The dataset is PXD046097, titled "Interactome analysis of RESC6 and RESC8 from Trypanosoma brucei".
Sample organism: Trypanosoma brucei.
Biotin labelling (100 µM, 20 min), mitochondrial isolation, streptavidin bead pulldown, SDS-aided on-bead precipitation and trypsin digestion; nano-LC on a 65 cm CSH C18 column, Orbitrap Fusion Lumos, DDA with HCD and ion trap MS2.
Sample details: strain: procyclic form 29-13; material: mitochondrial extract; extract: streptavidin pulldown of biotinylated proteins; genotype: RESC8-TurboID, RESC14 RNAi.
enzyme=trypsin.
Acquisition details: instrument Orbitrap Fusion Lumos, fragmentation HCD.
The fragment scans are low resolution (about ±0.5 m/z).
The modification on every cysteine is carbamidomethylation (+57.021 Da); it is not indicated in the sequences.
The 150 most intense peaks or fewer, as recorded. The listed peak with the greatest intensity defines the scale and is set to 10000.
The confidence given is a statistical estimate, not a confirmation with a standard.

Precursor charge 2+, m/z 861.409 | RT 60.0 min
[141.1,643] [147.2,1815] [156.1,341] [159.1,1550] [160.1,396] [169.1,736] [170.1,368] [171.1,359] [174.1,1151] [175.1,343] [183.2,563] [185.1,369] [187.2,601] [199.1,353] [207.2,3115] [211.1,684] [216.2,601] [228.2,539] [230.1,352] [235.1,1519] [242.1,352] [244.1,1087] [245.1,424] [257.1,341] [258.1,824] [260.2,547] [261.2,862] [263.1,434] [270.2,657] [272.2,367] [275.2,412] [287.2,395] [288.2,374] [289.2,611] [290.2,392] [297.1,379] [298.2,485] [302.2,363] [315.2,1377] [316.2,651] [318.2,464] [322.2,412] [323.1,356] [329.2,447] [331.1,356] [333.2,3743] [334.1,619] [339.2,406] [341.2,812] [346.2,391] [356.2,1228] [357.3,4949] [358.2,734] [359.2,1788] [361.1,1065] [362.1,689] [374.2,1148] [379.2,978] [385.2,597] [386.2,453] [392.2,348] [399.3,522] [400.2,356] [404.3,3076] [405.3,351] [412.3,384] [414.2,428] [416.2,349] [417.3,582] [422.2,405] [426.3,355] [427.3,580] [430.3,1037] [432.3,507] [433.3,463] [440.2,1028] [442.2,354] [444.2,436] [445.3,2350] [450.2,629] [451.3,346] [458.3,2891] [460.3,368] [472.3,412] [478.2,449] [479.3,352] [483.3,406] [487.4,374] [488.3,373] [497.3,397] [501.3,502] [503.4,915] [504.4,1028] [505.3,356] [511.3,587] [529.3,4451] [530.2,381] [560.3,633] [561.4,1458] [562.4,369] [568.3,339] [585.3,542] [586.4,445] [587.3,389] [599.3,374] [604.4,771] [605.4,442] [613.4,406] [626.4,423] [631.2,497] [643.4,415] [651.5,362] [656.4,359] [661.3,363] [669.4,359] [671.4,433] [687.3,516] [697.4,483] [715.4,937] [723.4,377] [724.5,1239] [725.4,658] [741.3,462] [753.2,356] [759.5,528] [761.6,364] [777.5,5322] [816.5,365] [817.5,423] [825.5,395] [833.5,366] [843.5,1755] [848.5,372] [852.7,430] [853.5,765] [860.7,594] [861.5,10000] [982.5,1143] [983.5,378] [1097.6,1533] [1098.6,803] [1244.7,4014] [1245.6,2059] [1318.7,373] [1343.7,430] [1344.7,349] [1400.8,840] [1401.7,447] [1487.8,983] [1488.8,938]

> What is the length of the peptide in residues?
15 residues in total.

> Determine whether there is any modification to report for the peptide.
No, none to report.

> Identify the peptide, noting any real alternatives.
AYSGVFDEEYGFPLK
Reliability: 0.99

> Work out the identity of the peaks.
147.2 is y1; 207.2 is a2; 235.1 is b2; 260.2 is y2; 322.2 is b3; 339.2 is y3-18; 357.3 is y3; 358.2 is y3 isotope; 361.1 is b4-18; 379.2 is b4; 427.3 is y7^2+; 450.2 is a5; 460.3 is b5-18; 478.2 is b5; 487.4 is y4-17; 504.4 is y4; 505.3 is y4 isotope; 561.4 is y5; 562.4 is y5 isotope; 724.5 is y6; 725.4 is y6 isotope; 852.7 is precursor-18^2+; 853.5 is y7; 982.5 is y8; 983.5 is y8 isotope; 1097.6 is y9; 1098.6 is y9 isotope; 1244.7 is y10; 1245.6 is y10 isotope; 1343.7 is y11; 1344.7 is y11 isotope; 1400.8 is y12; 1401.7 is y12 isotope; 1487.8 is y13; 1488.8 is y13 isotope

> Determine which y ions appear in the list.
y1, y2, y3, y4, y5, y6, y7, y8, y9, y10, y11, y12 and y13.

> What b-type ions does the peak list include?
b2, b3, b4 and b5.

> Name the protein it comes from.
Phosphatidylinositol-4-phosphate 5-kinase related (TB927.1.740, Q4GZE4), residues 44 to 58.

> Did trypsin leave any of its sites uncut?
Count: 0.